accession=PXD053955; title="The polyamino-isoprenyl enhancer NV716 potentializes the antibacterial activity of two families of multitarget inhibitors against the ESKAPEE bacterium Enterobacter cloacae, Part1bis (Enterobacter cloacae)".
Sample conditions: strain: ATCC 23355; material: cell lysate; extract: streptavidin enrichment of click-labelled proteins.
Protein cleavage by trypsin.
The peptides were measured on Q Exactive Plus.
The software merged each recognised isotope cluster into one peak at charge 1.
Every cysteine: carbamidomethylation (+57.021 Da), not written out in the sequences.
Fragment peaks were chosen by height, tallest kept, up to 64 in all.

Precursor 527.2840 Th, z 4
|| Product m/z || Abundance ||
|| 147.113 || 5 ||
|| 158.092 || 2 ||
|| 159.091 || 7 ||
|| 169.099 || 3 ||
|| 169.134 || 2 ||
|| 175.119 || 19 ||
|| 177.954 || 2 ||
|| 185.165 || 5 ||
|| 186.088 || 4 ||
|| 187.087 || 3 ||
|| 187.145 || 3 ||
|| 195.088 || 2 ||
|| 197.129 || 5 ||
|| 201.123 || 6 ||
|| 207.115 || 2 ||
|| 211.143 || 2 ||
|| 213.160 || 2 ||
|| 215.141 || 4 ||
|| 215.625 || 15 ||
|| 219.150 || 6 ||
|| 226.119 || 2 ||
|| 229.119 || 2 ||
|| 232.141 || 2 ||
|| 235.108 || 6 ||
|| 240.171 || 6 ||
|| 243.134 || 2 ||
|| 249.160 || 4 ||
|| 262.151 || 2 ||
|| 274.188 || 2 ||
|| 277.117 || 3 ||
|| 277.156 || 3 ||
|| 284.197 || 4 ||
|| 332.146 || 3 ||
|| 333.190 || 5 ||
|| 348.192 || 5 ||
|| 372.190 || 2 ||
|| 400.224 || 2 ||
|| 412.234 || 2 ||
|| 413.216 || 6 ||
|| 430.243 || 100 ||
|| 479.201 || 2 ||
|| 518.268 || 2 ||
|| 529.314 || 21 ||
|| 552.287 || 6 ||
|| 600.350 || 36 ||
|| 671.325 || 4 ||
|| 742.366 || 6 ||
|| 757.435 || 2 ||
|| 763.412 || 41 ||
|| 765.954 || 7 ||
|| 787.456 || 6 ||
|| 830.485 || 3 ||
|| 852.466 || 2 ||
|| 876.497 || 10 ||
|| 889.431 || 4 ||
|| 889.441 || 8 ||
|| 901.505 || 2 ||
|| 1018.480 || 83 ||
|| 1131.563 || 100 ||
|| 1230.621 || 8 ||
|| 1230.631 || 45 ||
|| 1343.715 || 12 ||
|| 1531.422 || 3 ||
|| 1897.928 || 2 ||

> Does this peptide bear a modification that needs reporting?
None.

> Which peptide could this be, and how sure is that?
GHHPELAFELVLYAVPASR
Match probability: 99%

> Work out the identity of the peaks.
430.243: y(4) | 1131.563: b(10) | 1018.480: b(9) | 1230.631: b(11) | 763.412: y(7) | 600.350: y(6) | 529.314: y(5) | 175.119: y(1) | 215.625: y(4)(2+) | 1343.715: b(12) | 876.497: y(8) | 742.366: b(7) | 235.108: internal-YA | 413.216: y(4)-17 | 197.129: internal-VP | 333.190: y(3) | 348.192: internal-LYA | 185.165: internal-LV-28 | 215.141: internal-EL-28 | 671.325: b(6) | 889.431: b(8) | 249.160: internal-LY-28 | 277.156: internal-LY | 169.099: internal-PA | 277.117: internal-FE | 332.146: b(3) | 213.160: internal-LV | 158.092: y(1)-17 | 412.234: y(4)-18 | 262.151: y(2) | 243.134: internal-EL | 207.115: y(4)-17(2+) | 195.088: b(2) | 169.134: internal-VP-28

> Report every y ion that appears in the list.
y1, y2, y3, y4, y5, y6, y7 and y8.

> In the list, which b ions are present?
b2, b3, b6, b7, b8, b9, b10, b11 and b12.